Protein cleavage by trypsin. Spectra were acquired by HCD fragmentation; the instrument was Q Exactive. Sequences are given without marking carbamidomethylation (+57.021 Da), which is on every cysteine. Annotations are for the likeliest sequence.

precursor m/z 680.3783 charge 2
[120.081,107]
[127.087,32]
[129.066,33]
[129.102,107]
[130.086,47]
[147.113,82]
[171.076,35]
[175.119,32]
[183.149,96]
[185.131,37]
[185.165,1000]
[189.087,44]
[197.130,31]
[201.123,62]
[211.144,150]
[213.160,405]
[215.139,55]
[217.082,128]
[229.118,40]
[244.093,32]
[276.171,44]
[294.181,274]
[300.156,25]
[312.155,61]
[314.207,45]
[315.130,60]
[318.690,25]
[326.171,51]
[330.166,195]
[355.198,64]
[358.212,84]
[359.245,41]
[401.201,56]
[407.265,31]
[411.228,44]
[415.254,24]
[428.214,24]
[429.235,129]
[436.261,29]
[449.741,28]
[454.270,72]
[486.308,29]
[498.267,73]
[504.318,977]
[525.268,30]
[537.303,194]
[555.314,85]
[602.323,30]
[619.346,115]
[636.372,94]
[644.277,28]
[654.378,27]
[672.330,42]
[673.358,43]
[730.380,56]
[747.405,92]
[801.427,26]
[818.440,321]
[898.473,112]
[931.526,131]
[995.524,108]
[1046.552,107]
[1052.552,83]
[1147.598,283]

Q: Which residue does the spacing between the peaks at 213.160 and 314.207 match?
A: Subtraction gives 101.047, which matches the residue mass of threonine (T) (101.048).

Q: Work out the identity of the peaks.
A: 120.081 (F immonium), 129.102 (y1-18), 130.086 (y1-17), 147.113 (y1), 183.149 (int PL-28), 185.165 (a2), 189.087 (int TD-28), 197.130 (int IT-18), 201.123 (int DI-28), 211.144 (int PL), 213.160 (b2), 215.139 (int IT), 217.082 (int TD), 229.118 (int DI), 244.093 (int QD), 276.171 (y2-18), 294.181 (y2), 300.156 (int DIA), 312.155 (int ITD-18), 314.207 (b3), 315.130 (int AQD), 326.171 (int DPL), 330.166 (int ITD), 358.212 (int PLF), 401.201 (int TDIA), 407.265 (y3), 411.228 (b4-18), 428.214 (int DIAQ), 429.235 (b4), 486.308 (y4-18), 504.318 (y4), 602.323 (y5-17), 619.346 (y5), 730.380 (y6-17), 747.405 (y6), 818.440 (y7), 931.526 (y8), 1046.552 (y9), 1147.598 (y10)

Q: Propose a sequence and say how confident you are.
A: VITDIAQDPLFK
Certainty: 99%
Other contenders: none found